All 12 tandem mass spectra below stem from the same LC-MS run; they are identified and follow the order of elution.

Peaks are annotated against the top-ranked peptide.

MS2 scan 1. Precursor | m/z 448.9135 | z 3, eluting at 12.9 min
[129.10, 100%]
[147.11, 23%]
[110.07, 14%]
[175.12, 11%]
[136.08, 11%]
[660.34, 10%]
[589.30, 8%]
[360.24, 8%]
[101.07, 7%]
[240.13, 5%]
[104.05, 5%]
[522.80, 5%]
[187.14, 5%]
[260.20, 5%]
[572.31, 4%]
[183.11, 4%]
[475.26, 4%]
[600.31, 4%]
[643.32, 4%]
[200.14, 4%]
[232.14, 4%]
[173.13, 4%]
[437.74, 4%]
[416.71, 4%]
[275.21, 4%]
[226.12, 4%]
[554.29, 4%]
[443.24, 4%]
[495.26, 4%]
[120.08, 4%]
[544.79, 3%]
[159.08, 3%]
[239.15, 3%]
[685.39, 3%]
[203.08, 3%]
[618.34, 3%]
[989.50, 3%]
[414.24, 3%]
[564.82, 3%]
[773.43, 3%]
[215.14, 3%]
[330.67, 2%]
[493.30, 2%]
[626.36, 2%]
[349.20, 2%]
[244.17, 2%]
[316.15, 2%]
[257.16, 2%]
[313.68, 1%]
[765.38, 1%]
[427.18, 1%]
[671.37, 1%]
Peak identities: immonium Q at 101.07, b2-H2O++ at 120.08, y1+ at 175.12, y2+ at 232.14, b2-H2O+ at 239.15, b2-NH3+ at 240.13, b2+ at 257.16, internal-VDT at 316.15, y6++ at 330.67, y3+ at 360.24, y8++ at 437.74, precursor-NH3+++ at 443.24, y4+ at 475.26, y9++ at 495.26, y10++ at 544.79, b5-H2O+ at 554.29, b5+ at 572.31, y5+ at 589.30, y11-NH3++ at 600.31, y6-NH3+ at 643.32, y6+ at 660.34, b6+ at 685.39, y7+ at 773.43, y9+ at 989.50
Leading candidate: KQVDTLANDKGR [very strong]

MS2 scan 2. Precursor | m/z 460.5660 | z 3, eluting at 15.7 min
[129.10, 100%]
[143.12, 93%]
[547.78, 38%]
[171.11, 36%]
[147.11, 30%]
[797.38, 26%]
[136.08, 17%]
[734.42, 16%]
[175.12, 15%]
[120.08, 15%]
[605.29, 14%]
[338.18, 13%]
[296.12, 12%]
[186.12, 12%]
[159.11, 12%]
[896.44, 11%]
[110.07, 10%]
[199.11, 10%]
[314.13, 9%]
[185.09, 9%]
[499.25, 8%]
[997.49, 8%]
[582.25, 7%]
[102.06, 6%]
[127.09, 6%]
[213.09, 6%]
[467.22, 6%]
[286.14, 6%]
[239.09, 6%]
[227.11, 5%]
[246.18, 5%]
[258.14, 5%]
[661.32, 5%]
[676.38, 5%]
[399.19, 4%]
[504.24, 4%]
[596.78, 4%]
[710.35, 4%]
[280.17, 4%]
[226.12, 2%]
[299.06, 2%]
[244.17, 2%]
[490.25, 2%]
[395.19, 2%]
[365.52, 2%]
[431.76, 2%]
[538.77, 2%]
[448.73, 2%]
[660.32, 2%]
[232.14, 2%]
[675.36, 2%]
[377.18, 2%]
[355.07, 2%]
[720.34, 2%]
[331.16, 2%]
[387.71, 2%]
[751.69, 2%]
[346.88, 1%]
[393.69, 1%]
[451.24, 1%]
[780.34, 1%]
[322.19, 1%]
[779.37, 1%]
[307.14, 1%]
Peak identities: immonium E at 102.06, immonium Y at 136.08, a2+ at 143.12, b2+ at 171.11, y1+ at 175.12, internal-DP-CO at 185.09, internal-PT at 199.11, internal-DP at 213.09, a3+ at 258.14, b3+ at 286.14, internal-DPT-H2O at 296.12, internal-DPT at 314.13, y2+ at 338.18, y9+++ at 365.52, y6++ at 399.19, y7++ at 448.73, y3+ at 467.22, y8-H2O++ at 490.25, y8++ at 499.25, y9-H2O++ at 538.77, y9++ at 547.78, y4+ at 582.25, y10++ at 605.29, y5+ at 710.35, y6-H2O+ at 779.37, y6-NH3+ at 780.34, y6+ at 797.38, y7+ at 896.44, y8+ at 997.49
Leading candidate: AVDPTVSKDEYR [very strong]

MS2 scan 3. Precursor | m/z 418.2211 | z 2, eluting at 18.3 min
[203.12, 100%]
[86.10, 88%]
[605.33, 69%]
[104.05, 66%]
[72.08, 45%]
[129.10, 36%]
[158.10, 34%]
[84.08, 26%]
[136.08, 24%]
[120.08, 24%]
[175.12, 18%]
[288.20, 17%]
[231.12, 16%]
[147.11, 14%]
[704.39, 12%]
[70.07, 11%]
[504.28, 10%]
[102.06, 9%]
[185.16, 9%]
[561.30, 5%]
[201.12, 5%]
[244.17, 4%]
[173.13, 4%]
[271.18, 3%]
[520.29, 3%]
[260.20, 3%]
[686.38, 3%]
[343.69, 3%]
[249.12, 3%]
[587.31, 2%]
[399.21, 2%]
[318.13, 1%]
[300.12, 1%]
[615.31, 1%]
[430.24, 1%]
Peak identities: immonium V at 72.08, immonium L/I at 86.10, immonium E at 102.06, immonium M at 104.05, internal-VT-CO at 173.13, y1+ at 175.12, internal-VT at 201.12, a2+ at 203.12, b2+ at 231.12, y2-NH3+ at 271.18, y2+ at 288.20, internal-TSE-H2O at 300.12, internal-TSE at 318.13, y6-H2O++ at 343.69, y4+ at 504.28, y5-H2O+ at 587.31, y5+ at 605.33, y6-H2O+ at 686.38, y6+ at 704.39
Leading candidate: MVTSELR [very strong]

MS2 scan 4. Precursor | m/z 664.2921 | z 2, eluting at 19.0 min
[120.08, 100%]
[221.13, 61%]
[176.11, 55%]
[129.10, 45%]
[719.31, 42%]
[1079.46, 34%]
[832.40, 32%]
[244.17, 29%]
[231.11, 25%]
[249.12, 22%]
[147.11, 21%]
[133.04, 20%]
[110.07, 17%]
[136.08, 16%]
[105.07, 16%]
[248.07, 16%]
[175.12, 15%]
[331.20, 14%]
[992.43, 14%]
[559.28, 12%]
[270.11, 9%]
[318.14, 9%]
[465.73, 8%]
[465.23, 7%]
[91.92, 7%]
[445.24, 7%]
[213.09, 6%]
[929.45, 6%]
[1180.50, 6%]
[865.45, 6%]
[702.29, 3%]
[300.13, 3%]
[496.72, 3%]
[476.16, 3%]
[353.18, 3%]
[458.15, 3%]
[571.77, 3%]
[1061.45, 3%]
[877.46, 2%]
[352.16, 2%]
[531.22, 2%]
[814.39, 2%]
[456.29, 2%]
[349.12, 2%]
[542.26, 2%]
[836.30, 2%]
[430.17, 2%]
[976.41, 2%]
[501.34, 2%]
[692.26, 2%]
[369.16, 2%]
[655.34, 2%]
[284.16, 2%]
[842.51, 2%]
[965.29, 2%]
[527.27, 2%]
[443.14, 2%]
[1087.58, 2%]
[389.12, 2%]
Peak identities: immonium F at 120.08, y1-H2O+ at 129.10, immonium C(cam) at 133.04, y1+ at 147.11, a2+ at 221.13, b2-H2O+ at 231.11, y2+ at 244.17, internal-SC[Carbamidomethyl] at 248.07, b2+ at 249.12, b3-H2O+ at 318.14, y3+ at 331.20, internal-TSC[Carbamidomethyl] at 349.12, internal-C[Carbamidomethyl]NN at 389.12, y4+ at 445.24, internal-C[Carbamidomethyl]NNS at 476.16, y8++ at 496.72, y9-H2O++ at 531.22, y5-NH3+ at 542.26, y5+ at 559.28, y6-NH3+ at 702.29, y6+ at 719.31, y7-H2O+ at 814.39, y7+ at 832.40, y8+ at 992.43, y9-H2O+ at 1061.45, y9+ at 1079.46, y10+ at 1180.50
Leading candidate: FTSC[Carbamidomethyl]LC[Carbamidomethyl]NNSPK [very strong]

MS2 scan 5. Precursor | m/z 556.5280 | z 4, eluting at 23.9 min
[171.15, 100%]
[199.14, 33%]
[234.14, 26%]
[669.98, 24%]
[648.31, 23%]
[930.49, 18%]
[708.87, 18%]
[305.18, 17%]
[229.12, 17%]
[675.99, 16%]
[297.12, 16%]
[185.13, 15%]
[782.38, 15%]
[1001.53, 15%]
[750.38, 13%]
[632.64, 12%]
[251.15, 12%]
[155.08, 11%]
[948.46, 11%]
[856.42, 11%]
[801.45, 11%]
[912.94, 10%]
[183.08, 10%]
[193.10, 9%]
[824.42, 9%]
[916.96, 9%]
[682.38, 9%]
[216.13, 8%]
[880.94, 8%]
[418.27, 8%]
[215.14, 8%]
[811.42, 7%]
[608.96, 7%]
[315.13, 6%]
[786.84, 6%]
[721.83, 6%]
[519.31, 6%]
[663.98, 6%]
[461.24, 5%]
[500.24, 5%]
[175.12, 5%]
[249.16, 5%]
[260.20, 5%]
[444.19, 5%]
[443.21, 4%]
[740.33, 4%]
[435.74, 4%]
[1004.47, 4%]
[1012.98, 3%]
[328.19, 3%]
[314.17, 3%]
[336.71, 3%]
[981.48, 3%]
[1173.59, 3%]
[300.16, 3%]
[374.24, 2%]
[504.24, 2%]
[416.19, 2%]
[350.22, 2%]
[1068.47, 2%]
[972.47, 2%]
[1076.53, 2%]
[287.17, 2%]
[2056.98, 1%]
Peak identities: a2+ at 171.15, internal-LA at 185.13, b2+ at 199.14, internal-TL at 215.14, y2-H2O+ at 216.13, internal-VE at 229.12, y2+ at 234.14, y3-H2O+ at 287.17, internal-EAN-H2O at 297.12, internal-VEA at 300.16, y3+ at 305.18, internal-EAN at 315.13, b3+ at 328.19, y4+ at 418.27, y8-H2O++ at 461.24, y5+ at 519.31, y15+++ at 608.96, y16+++ at 632.64, y6+ at 682.38, y12++ at 708.87, y13-CH4SO++ at 750.38, y13++ at 782.38, y7+ at 811.42, y15-CH4SO++ at 880.94, y15++ at 912.94, y16++ at 948.46, y17-NH3++ at 1004.47, y17++ at 1012.98, y9+ at 1076.53, y10+ at 1173.59
Leading candidate: VVEANFM[Oxidation]SRPHQEYTLASK [very strong]

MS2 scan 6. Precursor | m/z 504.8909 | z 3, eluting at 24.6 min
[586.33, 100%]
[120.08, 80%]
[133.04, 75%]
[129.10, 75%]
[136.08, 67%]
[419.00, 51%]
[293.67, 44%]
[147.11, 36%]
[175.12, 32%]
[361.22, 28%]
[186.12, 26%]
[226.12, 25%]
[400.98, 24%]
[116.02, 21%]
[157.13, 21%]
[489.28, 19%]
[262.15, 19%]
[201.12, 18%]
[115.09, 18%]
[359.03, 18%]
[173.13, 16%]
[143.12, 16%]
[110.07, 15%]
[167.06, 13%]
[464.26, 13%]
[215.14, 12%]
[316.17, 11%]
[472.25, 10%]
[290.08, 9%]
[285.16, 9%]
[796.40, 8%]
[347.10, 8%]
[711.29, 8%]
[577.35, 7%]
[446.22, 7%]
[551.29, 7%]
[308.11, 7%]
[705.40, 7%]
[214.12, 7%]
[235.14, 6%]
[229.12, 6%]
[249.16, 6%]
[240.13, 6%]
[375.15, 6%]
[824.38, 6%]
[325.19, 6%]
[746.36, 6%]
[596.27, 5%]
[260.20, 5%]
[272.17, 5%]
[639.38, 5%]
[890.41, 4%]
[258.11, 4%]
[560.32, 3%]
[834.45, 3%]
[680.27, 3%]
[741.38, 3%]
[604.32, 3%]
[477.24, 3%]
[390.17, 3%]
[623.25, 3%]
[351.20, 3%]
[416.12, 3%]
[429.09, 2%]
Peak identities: immonium F at 120.08, immonium C(cam) at 133.04, y1+ at 175.12, y2+ at 262.15, y5-NH3++ at 285.16, y5++ at 293.67, b3-H2O+ at 316.17, internal-PQV at 325.19, internal-C[Carbamidomethyl]EG at 347.10, y3+ at 361.22, y4-NH3+ at 472.25, y4+ at 489.28, y5+ at 586.33, b5+ at 623.25, b6+ at 680.27, y6+ at 746.36, y8+ at 890.41
Leading candidate: VSFC[Carbamidomethyl]EGSC[Carbamidomethyl]PQVSR [very strong]

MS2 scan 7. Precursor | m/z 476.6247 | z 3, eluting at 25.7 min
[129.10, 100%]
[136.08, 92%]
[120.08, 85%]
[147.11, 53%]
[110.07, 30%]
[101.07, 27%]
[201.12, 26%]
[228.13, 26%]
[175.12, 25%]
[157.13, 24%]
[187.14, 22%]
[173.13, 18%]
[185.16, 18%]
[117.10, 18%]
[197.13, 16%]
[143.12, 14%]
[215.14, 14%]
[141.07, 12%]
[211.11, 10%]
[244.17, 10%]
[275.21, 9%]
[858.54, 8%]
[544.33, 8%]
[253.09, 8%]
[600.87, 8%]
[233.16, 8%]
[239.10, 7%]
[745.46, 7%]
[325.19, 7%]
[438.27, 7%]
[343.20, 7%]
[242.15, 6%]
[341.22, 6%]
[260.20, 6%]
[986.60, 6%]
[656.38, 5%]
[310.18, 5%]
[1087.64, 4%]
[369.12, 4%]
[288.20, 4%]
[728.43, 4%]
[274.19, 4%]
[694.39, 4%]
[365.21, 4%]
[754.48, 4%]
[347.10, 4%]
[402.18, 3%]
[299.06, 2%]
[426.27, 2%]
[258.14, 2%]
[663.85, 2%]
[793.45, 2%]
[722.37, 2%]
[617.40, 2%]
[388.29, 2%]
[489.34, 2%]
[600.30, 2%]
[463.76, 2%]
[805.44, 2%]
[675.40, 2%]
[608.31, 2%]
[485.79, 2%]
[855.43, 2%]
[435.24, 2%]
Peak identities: immonium Q at 101.07, y1-H2O+ at 129.10, y1+ at 147.11, b2-NH3+ at 211.11, b2+ at 228.13, y2+ at 275.21, b3+ at 341.22, y3+ at 388.29, y4+ at 489.34, y9++ at 544.33, y10++ at 600.87, y5+ at 617.40, y11-NH3++ at 656.38, y6-NH3+ at 728.43, y6+ at 745.46, b7-H2O+ at 793.45, y7+ at 858.54, y8+ at 986.60, y9+ at 1087.64
Leading candidate: VQITQLQQTIKK [very strong]

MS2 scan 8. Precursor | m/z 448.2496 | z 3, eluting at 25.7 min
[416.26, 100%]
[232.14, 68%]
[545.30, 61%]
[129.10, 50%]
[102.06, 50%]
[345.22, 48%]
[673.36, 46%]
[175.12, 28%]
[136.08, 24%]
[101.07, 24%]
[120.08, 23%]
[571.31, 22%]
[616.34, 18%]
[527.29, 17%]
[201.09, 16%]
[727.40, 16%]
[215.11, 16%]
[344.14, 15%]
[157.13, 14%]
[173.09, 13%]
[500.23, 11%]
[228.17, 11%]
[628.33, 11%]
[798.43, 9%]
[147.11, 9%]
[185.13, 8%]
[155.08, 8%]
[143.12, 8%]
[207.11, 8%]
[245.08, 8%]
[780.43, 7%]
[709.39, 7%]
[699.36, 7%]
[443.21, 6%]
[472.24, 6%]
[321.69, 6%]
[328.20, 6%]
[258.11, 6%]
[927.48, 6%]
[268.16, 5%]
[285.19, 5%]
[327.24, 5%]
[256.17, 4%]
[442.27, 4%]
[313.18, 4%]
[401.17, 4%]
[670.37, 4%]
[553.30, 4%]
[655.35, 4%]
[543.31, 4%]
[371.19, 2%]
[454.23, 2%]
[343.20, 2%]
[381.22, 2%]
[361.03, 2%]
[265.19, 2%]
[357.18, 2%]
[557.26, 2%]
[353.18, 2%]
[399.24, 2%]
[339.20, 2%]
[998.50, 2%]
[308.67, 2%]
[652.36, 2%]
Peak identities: immonium E at 102.06, internal-AL-CO at 157.13, internal-AE-CO at 173.09, y1+ at 175.12, internal-AL at 185.13, internal-AE at 201.09, y2-NH3+ at 215.11, b2+ at 228.17, y2+ at 232.14, internal-DE at 245.08, internal-GAE at 258.11, y6++ at 308.67, b3+ at 327.24, y3-NH3+ at 328.20, internal-KVD at 343.20, internal-VDE at 344.14, y3+ at 345.22, internal-EVGA at 357.18, internal-EALG at 371.19, y4-NH3+ at 399.24, internal-DEVG at 401.17, y4+ at 416.26, b4+ at 442.27, internal-VDEV at 443.21, internal-KVDE at 472.24, y5-H2O+ at 527.29, a5+ at 543.31, y5+ at 545.30, b5-H2O+ at 553.30, b5+ at 571.31, y6+ at 616.34, b6-H2O+ at 652.36, y7-H2O+ at 655.35, b6+ at 670.37, y7+ at 673.36, b7-H2O+ at 709.39, b7+ at 727.40, b8-H2O+ at 780.43, b8+ at 798.43, b9+ at 927.48
Leading candidate: VKVDEVGAEALGR [strong]; or KVVDEVGAEALGR [very weak]

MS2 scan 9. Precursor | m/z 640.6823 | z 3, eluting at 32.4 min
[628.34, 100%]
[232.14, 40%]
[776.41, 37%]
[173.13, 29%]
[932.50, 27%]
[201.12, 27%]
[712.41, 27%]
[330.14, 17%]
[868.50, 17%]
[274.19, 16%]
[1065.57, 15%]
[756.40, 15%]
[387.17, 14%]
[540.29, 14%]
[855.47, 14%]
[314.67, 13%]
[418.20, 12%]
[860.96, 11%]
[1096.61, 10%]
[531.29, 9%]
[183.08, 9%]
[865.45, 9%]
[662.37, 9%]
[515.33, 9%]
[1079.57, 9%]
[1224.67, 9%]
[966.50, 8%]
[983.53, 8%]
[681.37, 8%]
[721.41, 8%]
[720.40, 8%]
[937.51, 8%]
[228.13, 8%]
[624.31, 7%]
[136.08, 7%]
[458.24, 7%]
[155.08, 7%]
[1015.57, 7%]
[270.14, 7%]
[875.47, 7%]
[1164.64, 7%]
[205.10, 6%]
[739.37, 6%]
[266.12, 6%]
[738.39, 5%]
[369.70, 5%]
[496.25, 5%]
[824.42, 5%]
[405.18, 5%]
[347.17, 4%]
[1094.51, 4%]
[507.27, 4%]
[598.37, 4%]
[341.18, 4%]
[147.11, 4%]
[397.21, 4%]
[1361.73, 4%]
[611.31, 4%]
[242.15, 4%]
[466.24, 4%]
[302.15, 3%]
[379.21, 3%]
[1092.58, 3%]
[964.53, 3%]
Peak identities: a2+ at 173.13, b2+ at 201.12, internal-QV at 228.13, y2+ at 232.14, internal-QL at 242.15, internal-HQ at 266.12, b3-H2O+ at 270.14, y6++ at 314.67, y3-NH3+ at 330.14, b4-H2O+ at 341.18, y3+ at 347.17, y7-H2O++ at 369.70, internal-IHQ at 379.21, internal-PLAD at 397.21, y4+ at 418.20, internal-SIHQ at 466.24, internal-HQLQ at 507.27, y5+ at 531.29, y6-NH3+ at 611.31, y6+ at 628.34, y12++ at 681.37, y7-H2O+ at 738.39, y7-NH3+ at 739.37, y7+ at 756.40, b8+ at 824.42, y8+ at 855.47, b9+ at 937.51, y9-NH3+ at 966.50, y9+ at 983.53, b10+ at 1065.57, y10+ at 1096.61, b11+ at 1164.64, y11+ at 1224.67, y12+ at 1361.73
Leading candidate: VTSASIHQLQVQPLADGR [very strong]
Another precursor seems to contribute: EAFGVNM[Oxidation]QIVR [z=2] - y2+ at 274.19, b4+ at 405.18, y4+ at 515.33, y5+ at 662.37, y6+ at 776.41, y7+ at 875.47, y8+ at 932.50, y9+ at 1079.57

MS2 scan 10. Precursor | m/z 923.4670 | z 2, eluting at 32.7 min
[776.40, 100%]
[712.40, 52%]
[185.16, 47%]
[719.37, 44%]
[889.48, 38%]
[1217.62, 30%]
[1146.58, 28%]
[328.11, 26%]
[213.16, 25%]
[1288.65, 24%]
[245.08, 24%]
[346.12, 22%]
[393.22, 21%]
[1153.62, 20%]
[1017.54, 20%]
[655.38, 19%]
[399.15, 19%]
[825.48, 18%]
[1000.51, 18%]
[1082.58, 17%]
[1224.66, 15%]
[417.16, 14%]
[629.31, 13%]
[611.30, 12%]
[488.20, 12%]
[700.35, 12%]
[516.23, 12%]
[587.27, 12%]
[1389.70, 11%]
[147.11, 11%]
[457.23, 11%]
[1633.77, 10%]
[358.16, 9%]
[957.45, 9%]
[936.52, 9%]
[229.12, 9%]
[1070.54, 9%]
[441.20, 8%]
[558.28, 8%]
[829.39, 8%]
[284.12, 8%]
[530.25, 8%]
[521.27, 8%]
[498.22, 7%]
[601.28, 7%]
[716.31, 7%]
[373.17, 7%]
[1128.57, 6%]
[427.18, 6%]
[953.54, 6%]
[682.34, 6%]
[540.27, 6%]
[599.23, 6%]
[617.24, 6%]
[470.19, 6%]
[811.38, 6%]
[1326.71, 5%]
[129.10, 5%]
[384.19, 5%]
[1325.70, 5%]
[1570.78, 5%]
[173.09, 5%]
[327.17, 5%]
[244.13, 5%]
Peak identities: y1-H2O+ at 129.10, y1+ at 147.11, internal-TA at 173.09, a2+ at 185.16, b2+ at 213.16, internal-ID at 229.12, internal-TAA at 244.13, internal-DE at 245.08, internal-PTQ at 327.17, internal-DET-H2O at 328.11, internal-DET at 346.12, internal-IDE at 358.16, internal-ETAA at 373.17, internal-GPTQ at 384.19, y3+ at 393.22, internal-DETA at 417.16, b4+ at 457.23, y4+ at 521.27, b5-H2O+ at 540.27, b5+ at 558.28, b6-H2O+ at 611.30, b6+ at 629.31, y6-CH4SO+ at 655.38, b7-H2O+ at 682.34, b7+ at 700.35, y7-CH4SO+ at 712.40, y6+ at 719.37, y7+ at 776.40, b8-H2O+ at 811.38, y8-CH4SO+ at 825.48, b8+ at 829.39, y8+ at 889.48, y9-CH4SO+ at 953.54, b9+ at 957.45, y9-NH3+ at 1000.51, y9+ at 1017.54, b10+ at 1070.54, y10-CH4SO+ at 1082.58, y10-H2O+ at 1128.57, y10+ at 1146.58, y11-CH4SO+ at 1153.62, y11+ at 1217.62, y12-CH4SO+ at 1224.66, y12+ at 1288.65, y13-CH4SO+ at 1325.70, y13-CH4SO+ 13C at 1326.71, y13+ at 1389.70, y15+ at 1633.77
Leading candidate: VIDETAAEQLGPTQM[Oxidation]VK [very strong]

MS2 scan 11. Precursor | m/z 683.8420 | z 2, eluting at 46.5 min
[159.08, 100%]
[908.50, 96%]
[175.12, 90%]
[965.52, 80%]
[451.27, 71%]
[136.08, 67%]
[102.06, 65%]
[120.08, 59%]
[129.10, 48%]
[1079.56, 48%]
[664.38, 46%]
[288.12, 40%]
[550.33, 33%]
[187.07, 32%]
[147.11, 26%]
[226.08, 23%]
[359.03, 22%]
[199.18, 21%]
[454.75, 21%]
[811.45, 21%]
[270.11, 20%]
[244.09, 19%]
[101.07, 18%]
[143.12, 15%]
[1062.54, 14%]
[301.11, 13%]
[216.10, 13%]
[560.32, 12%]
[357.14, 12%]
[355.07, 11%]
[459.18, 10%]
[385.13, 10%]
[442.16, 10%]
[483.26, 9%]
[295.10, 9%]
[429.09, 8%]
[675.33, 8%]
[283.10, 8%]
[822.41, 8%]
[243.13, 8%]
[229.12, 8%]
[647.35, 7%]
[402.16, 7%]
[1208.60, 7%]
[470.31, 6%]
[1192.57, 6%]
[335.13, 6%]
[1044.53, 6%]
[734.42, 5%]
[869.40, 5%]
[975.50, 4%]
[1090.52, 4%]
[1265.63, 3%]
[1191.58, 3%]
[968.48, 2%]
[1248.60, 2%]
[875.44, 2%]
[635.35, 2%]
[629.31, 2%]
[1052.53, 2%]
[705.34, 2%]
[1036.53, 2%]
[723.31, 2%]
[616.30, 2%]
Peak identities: immonium E at 102.06, immonium F at 120.08, immonium Y at 136.08, b2+ at 159.08, y1+ at 175.12, internal-GE at 187.07, internal-EN-CO at 216.10, internal-EN-H2O at 226.08, internal-EN at 244.09, b3-H2O+ at 270.11, internal-GEN-H2O at 283.10, b3+ at 288.12, internal-GEN at 301.11, b4-NH3+ at 385.13, b4+ at 402.16, b5-NH3+ at 442.16, y3+ at 451.27, y7++ at 454.75, b5+ at 459.18, y8++ at 483.26, y4+ at 550.33, y5-NH3+ at 647.35, y5+ at 664.38, precursor-NH3++ at 675.33, y6+ at 811.45, y7+ at 908.50, y8+ at 965.52, y9-NH3+ at 1062.54, y9+ at 1079.56, y10-NH3+ at 1191.58, b11+ at 1192.57, y10+ at 1208.60, y11-NH3+ at 1248.60, y11+ at 1265.63
Leading candidate: TGENGPFNVYLR [very strong]

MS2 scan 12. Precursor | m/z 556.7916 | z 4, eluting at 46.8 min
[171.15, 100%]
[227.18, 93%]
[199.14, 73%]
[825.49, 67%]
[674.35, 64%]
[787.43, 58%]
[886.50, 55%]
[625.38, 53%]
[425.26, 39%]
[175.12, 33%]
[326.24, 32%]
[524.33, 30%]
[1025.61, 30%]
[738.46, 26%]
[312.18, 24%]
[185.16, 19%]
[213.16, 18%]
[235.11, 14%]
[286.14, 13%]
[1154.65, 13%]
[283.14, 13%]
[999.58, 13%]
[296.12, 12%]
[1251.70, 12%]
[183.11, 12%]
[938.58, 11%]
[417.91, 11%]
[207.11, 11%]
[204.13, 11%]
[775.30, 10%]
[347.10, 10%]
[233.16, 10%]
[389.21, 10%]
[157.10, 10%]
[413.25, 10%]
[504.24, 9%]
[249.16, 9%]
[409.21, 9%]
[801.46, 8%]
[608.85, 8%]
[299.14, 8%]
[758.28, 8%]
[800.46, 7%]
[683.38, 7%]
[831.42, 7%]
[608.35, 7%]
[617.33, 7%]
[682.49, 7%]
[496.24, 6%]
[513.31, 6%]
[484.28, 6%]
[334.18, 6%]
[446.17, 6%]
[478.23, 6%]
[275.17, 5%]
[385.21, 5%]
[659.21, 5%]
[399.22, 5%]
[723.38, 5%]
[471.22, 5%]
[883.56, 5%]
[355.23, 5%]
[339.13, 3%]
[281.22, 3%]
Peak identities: internal-VG at 157.10, a2+ at 171.15, y1+ at 175.12, internal-VL-CO at 185.16, b2+ at 199.14, internal-VL at 213.16, internal-VGE at 286.14, y2+ at 312.18, internal-GEC[Carbamidomethyl] at 347.10, b4+ at 355.23, internal-VVGE at 385.21, y7++ at 413.25, y11+++ at 417.91, y3+ at 425.26, internal-VGEC[Carbamidomethyl] at 446.17, b5+ at 484.28, y9++ at 513.31, y4+ at 524.33, y5-NH3+ at 608.35, y5+ at 625.38, y12++ at 683.38, y6+ at 738.46, y7+ at 825.49, y8+ at 938.58, y9+ at 1025.61, y10+ at 1154.65, y11+ at 1251.70
Leading candidate: VVVGEC[Carbamidomethyl]TNNPESISLTVLHR [very strong]

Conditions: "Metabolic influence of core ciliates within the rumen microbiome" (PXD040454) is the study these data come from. Sample origin: Capra hircus. Sample details: material: rumen fluid. The peptides result from digestion with trypsin. The instrument in this experiment was Q Exactive HF.